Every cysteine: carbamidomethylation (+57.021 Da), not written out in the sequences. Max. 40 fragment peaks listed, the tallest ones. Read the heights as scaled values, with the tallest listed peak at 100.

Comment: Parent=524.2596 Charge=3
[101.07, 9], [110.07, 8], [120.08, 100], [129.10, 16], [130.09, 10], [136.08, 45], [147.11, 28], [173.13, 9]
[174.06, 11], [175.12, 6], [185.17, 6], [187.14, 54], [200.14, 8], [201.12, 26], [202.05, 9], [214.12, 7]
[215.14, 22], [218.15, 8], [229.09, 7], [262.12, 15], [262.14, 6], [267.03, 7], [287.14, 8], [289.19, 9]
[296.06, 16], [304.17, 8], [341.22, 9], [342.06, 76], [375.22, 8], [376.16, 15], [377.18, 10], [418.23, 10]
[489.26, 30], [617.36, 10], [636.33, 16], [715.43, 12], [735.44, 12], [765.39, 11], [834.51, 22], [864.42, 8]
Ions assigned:
147.11,y1
218.15,y2
289.19,y3
418.23,y4
489.26,y5
636.33,y6
864.42,y9
262.12,b2
376.16,b3
129.10,y1-H2O
130.09,y1-NH3
200.14,y2-H2O
201.12,y2-NH3
229.09,GGN internal
120.08,F immonium
Plausible peptides:
1) FNNLFAGGNFAEAAK, probability 99%
Formula: C72H103N19O21 | Mass error: -0.4 ppm | Bond coverage: 9 of 14 | Source protein: Clathrin heavy chain (cltca, A0A286YAZ4) | Residues: 368-382 | Taxon: Danio rerio | Residues the ladder does not order: F1-N2, L4-A6, G7-N9

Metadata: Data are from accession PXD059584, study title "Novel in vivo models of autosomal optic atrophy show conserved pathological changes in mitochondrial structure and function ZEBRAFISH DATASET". The sample was obtained from Danio rerio. The enzyme used for digestion was trypsin. MS instrument: Q Exactive. The peak lists were processed by MaxQuant, which moves fragments of known charge to their 1+ m/z.